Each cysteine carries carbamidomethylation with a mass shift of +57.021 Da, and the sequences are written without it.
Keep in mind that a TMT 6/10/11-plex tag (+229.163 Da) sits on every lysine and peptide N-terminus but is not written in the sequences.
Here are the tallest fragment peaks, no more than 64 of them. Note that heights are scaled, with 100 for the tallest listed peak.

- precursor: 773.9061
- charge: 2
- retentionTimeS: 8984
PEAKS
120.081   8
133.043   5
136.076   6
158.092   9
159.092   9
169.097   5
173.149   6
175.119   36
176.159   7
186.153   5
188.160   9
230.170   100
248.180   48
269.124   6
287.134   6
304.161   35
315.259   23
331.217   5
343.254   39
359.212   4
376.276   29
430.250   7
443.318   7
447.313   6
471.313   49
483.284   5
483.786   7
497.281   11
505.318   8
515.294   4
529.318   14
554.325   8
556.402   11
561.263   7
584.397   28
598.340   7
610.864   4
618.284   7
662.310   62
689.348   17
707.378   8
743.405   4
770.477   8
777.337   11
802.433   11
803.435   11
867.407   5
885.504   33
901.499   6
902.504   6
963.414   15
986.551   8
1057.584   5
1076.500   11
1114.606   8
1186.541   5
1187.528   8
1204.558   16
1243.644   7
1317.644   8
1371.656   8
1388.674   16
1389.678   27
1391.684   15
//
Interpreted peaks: 158.092 [y1-NH3+]; 159.092 [imm W]; 175.119 [y1+]; 230.170 [intact tag]; 287.134 [y2-NH3+]; 304.161 [y2+]; 315.259 [a1+]; 343.254 [b1+]; 443.318 [a2+]; 471.313 [b2+]; 556.402 [a3+]; 561.263 [y5+]; 584.397 [b3+]; 662.310 [y6+]; 770.477 [b4+]; 777.337 [y7+]; 885.504 [b5+]; 963.414 [y8+]; 986.551 [b6+]; 1057.584 [b7+]; 1076.500 [y9+]; 1114.606 [b8+]; 1186.541 [y10-H2O+]; 1187.528 [y10-NH3+]; 1204.558 [y10+]; 1243.644 [b9+]
Top hit: LQIWDTAGQ(+0.98)ER [0.45] / LQLWDTAGQ(+0.98)ER [0.45]
Leucine and isoleucine cannot be told apart here.
Measured neutral mass: 1545.798 Da

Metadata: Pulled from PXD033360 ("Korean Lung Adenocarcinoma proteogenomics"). Species: Homo sapiens. Proteogenomic study of lung adenocarcinoma in never-smokers lacking EGFR and ALK alterations, integrating genome, transcriptome and TMT-based proteome and phosphoproteome of tumors and adjacent normal tissue. Tumors were classified into proliferation, immune, angiogenesis and metabolism subgroups with distinct outcomes. Each run is one high-pH fraction of a TMT 10-plex set mixing several patients' samples. Experimental condition: material: lung tissue; clinical group: never-smoker lung adenocarcinoma without EGFR or ALK alteration; extract: tryptic peptides, high-pH reversed-phase fraction, global proteome; fraction: 20. Peptides were generated by digestion with trypsin. Peptides were fragmented with HCD and the spectra were recorded on Q Exactive.